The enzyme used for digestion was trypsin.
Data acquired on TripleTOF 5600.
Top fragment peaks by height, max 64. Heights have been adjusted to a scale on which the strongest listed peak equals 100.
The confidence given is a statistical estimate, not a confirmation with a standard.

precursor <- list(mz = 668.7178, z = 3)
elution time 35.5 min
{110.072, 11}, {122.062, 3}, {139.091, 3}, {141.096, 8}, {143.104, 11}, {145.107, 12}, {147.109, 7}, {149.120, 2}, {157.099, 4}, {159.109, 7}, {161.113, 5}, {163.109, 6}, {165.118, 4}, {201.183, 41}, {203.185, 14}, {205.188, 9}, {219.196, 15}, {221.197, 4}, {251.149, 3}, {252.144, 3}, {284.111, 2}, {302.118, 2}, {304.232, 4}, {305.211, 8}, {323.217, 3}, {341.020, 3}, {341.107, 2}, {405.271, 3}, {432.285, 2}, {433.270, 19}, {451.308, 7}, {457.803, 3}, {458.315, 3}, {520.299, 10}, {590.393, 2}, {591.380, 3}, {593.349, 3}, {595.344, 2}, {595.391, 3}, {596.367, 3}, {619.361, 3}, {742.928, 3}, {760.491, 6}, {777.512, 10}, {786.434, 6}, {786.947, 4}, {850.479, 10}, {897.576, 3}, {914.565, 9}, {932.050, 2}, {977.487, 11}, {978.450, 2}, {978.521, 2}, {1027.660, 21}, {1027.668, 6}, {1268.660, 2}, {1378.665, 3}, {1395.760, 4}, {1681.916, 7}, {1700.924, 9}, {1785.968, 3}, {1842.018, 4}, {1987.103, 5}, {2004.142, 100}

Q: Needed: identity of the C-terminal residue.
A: The residue is lysine (K).

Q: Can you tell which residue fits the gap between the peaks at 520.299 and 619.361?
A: Here the gap is 99.062, a match for valine (V) with its residue mass of 99.068.

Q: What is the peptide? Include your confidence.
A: [+304.2054]-QSVENDIHGLRK[+304.2054] [very high]

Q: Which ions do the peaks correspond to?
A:
777.51 → y4
457.80 → y5++ +H
1027.67 → y6 +I
742.93 → y10++
786.43 → y11++ +S
433.27 → b1 +[+304.2054]-Q
520.30 → b2 +S
619.36 → b3 +V
977.49 → b6 +END
590.39 → y2-NH3
760.49 → y4-NH3
405.27 → a1
591.38 → a3
2004.14 → prec
110.07 → Imm-H
305.21 → cleaved tag

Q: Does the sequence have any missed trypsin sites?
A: 1 missed: after R11.